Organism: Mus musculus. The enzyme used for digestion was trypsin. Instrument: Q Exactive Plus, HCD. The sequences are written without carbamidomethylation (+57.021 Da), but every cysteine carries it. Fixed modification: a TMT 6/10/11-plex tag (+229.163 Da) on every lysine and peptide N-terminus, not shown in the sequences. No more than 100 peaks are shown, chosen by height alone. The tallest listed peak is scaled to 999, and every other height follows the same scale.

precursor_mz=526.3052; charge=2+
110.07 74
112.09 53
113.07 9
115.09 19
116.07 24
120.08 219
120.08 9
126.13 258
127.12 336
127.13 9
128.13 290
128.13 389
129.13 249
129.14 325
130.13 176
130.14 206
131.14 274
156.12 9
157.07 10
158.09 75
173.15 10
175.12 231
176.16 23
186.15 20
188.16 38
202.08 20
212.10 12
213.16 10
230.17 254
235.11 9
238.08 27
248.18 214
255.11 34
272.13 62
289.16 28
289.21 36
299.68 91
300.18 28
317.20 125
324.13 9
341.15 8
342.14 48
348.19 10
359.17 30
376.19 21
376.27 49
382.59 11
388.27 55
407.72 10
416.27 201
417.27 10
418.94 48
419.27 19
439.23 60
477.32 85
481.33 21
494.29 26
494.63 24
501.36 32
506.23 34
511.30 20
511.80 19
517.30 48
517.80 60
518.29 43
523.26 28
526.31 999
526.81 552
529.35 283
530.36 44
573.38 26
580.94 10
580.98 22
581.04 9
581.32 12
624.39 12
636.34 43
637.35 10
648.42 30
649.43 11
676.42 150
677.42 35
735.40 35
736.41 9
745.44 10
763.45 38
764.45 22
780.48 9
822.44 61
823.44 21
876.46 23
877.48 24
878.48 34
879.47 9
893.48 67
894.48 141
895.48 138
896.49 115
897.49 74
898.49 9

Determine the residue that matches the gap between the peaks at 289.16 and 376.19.
Difference 87.03, in line with serine (S) (residue mass 87.03).

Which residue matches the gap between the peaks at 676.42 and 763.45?
Taking the difference yields 87.03, in agreement with serine (S), residue mass 87.03.

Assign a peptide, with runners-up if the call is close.
* SVLFSNR | 0.99

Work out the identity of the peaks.
prec^2: 526.31
prec^2 isotope: 526.81
reporter: 128.13
reporter: 127.12
reporter: 129.14
reporter: 128.13
b3: 529.35
reporter: 131.14
reporter: 126.13
intact tag: 230.17
reporter: 129.13
y1: 175.12
F immonium: 120.08
reporter: 130.14
b2: 416.27
reporter: 130.13
b4: 676.42
b1: 317.20
y1-17: 158.09
y2-17: 272.13
prec-17^2: 517.80
a2: 388.27
R-17 immonium: 112.09
prec-18^2: 517.30
b3 isotope: 530.36
y5: 636.34
prec-17^2 isotope: 518.29
b5: 763.45
a1: 289.21
y6: 735.40
b4 isotope: 677.42
y4-17: 506.23
a3: 501.36
a4: 648.42
y3-17: 359.17
y4: 523.26
y2: 289.16
b5 isotope: 764.45
y3: 376.19
SN internal: 202.08
a4 isotope: 649.43
b5-18: 745.44
y5 isotope: 637.35
LFS internal: 348.19
VL internal: 213.16
b2 isotope: 417.27
reporter: 127.13
FS internal: 235.11
y6 isotope: 736.41

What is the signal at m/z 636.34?
m/z 636.34 is identified as y5, representing the last 5 residues (LFSNR), charge 1+.

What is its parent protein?
Tetratricopeptide repeat protein 1 (Ttc1, Q91Z38), residues 155 to 161.